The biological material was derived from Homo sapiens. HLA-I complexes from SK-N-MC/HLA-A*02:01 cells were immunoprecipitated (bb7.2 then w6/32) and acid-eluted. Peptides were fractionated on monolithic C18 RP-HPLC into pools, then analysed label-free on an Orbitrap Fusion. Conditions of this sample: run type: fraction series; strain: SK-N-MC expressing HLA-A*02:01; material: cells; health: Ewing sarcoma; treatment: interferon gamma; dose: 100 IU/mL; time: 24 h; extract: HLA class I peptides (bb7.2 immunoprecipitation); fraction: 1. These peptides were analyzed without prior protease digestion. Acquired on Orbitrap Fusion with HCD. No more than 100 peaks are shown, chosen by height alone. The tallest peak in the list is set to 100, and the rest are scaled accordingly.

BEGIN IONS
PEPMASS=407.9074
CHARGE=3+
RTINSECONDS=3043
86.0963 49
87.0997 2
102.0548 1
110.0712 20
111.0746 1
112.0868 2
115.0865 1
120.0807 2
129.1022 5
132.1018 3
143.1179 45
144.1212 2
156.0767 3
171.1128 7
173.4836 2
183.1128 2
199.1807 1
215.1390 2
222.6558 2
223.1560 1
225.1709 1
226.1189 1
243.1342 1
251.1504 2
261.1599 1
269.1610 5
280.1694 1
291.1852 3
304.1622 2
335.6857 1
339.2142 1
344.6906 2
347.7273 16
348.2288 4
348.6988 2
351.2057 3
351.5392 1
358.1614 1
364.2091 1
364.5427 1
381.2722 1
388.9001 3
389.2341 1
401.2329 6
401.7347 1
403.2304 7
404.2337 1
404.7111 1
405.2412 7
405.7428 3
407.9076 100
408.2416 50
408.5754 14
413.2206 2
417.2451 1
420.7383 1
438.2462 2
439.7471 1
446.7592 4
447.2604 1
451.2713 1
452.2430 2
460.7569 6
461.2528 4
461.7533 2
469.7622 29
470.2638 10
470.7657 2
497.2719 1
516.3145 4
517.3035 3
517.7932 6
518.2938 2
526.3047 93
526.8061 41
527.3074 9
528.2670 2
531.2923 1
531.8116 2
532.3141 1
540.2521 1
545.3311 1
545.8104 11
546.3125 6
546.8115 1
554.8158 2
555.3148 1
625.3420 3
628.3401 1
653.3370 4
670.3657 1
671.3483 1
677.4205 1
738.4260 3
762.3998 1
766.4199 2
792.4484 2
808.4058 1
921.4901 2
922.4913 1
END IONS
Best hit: GLIEDRRIHL
Estimated confidence: 99%
Modifications: none
Formula: C53H92N18O15
Calculated mass: 1220.6990 Da
Precursor mass error: +1.2 ppm
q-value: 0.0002
Protein match: Coiled-coil domain-containing protein 77 (CCDC77, Q9BR77)
Protein positions: 245-254
Precursor neutral mass: 1220.700 Da
Peak identities: 407.9076: parent³⁺; 526.3047: y8²⁺; 408.2416: parent³⁺ iso1; 86.0963: imm L/I; 143.1179: a2; 526.8061: y8²⁺ iso1; 469.7622: y7²⁺; 110.0712: imm H; 347.7273: y5²⁺; 408.5754: parent³⁺ iso2; 545.8104: b9²⁺; 470.2638: y7²⁺ iso1; 527.3074: y8²⁺ iso2; 171.1128: b2; 405.2412: y6²⁺; 460.7569: y7-H2O²⁺; 517.7932: y8-NH3²⁺; 546.3125: b9²⁺ iso1; 269.1610: y2; 461.2528: y7-NH3²⁺; 348.2288: y5²⁺ iso1; 132.1018: y1; 388.9001: y9³⁺; 405.7428: y6²⁺ iso1; 351.2057: y8³⁺; 517.3035: y8-H2O²⁺; 470.7657: y7²⁺ iso2; 921.4901: y7-NH3; 144.1212: a2 iso1; 215.1390: IE-CO internal; 87.0997: imm L/I iso1; 518.2938: y8-NH3²⁺ iso1; 792.4484: y6-NH3; 251.1504: y2-H2O; 112.0868: imm R-NH3; 528.2670: b5; 461.7533: y7-NH3²⁺ iso1; 243.1342: IE internal; 677.4205: y5-NH3; 546.8115: b9²⁺ iso2; 358.1614: IED internal; 922.4913: y7-NH3 iso1; 351.5392: y8³⁺ iso1; 339.2142: y5-NH3²⁺; 102.0548: imm E; 420.7383: b7²⁺; 389.2341: y9³⁺ iso1; 111.0746: imm H iso1